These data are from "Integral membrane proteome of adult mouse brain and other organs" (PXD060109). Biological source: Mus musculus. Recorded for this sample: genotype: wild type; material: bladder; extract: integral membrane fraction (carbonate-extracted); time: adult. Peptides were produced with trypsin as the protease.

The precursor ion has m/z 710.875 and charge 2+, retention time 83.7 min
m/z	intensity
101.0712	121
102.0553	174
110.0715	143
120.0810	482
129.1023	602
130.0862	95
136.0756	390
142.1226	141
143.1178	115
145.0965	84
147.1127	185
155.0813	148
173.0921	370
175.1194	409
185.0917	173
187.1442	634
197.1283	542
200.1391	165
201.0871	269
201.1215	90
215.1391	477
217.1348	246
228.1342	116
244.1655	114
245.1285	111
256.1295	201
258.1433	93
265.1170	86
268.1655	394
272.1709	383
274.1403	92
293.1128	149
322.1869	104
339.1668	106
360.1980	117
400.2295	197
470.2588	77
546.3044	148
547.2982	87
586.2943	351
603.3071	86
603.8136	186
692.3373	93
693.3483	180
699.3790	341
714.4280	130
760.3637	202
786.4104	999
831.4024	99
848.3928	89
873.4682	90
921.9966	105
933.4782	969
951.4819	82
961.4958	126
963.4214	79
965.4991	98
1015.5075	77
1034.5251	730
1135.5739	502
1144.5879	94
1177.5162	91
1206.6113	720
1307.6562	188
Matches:
  ITATTFSLE(cam)QPR: fairly confident, 90%
Modifications: carbamidomethylation on E9 | Calculated mass: 1419.7358 Da | Backbone bonds with an ion: 11 of 11 | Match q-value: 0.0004 | From protein: Uroplakin-3b (Upk3b, Q80YF6) | Location: 45-56 | Species: Mus musculus | Neutral mass: 1419.735 Da
Annotated peaks:
ion	m/z
y1	175.1194
y2	272.1709
y3	400.2295
y4	586.2943
y5	699.3790
y6	786.4104
y7	933.4782
y8	1034.5251
y9	1135.5739
y10	1206.6113
y10²⁺	603.8136
y11	1307.6562
b2	215.1391
b2-H2O	197.1283
b3-H2O	268.1655
b5-H2O	470.2588
a2	187.1442
TA-CO internal	145.0965
TA-H2O internal	155.0813
TA internal	173.0921
SL internal	201.1215
TAT-H2O internal	256.1295
TAT internal	274.1403
imm. Q	101.0712
imm. F	120.0810